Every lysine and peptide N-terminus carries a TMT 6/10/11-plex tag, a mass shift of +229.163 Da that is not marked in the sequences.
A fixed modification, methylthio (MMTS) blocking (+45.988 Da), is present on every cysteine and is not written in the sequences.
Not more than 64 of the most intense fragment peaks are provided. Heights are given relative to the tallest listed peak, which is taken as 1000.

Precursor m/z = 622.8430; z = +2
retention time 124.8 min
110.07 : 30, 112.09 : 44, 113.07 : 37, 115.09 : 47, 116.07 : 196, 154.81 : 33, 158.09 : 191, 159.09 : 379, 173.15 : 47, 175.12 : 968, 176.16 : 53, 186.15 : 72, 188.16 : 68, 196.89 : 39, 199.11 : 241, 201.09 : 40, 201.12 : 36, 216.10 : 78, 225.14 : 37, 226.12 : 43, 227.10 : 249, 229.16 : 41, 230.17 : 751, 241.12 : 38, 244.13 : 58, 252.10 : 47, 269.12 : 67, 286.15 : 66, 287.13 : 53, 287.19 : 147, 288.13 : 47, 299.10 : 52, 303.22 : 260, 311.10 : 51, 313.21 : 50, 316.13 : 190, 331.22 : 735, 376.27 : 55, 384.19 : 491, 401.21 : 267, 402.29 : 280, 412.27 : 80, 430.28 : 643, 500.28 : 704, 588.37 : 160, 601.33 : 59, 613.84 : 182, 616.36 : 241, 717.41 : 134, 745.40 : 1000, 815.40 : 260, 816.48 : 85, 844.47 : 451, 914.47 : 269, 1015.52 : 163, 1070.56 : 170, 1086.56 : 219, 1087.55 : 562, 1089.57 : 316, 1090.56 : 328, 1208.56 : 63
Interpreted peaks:
175.12: y1
401.21: y3
500.28: y4
815.40: y6
914.47: y7
331.22: b1
430.28: b2
616.36: b3
745.40: b4
844.47: b5
1070.56: b7
158.09: y1-NH3
286.15: y2-H2O
287.13: y2-NH3
384.19: y3-NH3
412.27: b2-H2O
303.22: a1
402.29: a2
588.37: a3
717.41: a4
816.48: a5
613.84: prec-H2O²⁺
199.11: int PE-CO
227.10: int PE
288.13: int WE-CO
316.13: int WE
112.09: imm R-NH3
159.09: imm W
230.17: intact tag
Candidate peptides:
  TVWEVPER: 99%
Share of listed intensity explained: 75%
From protein: Mitogen-activated protein kinase 14 (Mapk14, P70618)
Residues: 16-23
Protein's organism: Rattus norvegicus
Order not fixed by the main ion series: P6-E7

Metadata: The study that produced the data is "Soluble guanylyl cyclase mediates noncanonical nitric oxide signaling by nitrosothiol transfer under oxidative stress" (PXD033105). The study's record names Mus musculus and Rattus norvegicus. The enzyme used for digestion was trypsin. Acquisition was done on Q Exactive HF.